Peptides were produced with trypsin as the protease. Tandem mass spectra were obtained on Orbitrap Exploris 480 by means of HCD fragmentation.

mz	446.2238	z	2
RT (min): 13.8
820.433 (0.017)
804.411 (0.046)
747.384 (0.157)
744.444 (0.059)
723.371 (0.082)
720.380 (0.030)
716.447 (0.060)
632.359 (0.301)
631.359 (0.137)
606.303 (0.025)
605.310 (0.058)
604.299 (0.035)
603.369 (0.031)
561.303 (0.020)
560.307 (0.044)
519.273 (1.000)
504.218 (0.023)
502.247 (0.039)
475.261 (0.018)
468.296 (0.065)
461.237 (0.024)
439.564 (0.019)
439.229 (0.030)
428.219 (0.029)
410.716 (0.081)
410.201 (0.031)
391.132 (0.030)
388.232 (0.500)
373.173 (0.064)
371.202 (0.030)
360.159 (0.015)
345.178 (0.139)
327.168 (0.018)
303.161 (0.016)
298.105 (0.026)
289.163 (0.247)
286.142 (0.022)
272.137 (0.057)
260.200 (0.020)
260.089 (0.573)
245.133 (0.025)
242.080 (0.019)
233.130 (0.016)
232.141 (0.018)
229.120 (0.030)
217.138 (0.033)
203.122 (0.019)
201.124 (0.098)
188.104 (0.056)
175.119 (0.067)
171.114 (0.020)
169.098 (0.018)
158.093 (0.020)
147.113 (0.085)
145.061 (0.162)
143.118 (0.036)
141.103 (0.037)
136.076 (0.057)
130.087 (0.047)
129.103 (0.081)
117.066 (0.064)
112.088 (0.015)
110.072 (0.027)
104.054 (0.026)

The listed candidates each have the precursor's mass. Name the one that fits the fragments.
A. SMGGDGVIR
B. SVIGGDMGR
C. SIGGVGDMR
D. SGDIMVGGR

D

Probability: 0.99
Identified fragments: 104.05 (immonium M), 112.09 (immonium R-NH3), 117.07 (a2), 145.06 (b2), 158.09 (y1-NH3), 175.12 (y1), 201.12 (int DI-CO), 217.14 (int IM-CO), 229.12 (int DI), 232.14 (y2), 242.08 (b3-H2O), 245.13 (int IM), 260.09 (b3), 272.14 (y3-NH3), 286.14 (int GDI), 289.16 (y3), 345.18 (a4), 360.16 (int DIM), 371.20 (y4-NH3), 373.17 (b4), 388.23 (y4), 502.25 (y5-NH3), 504.22 (b5), 519.27 (y5), 632.36 (y6), 747.38 (y7), 804.41 (y8)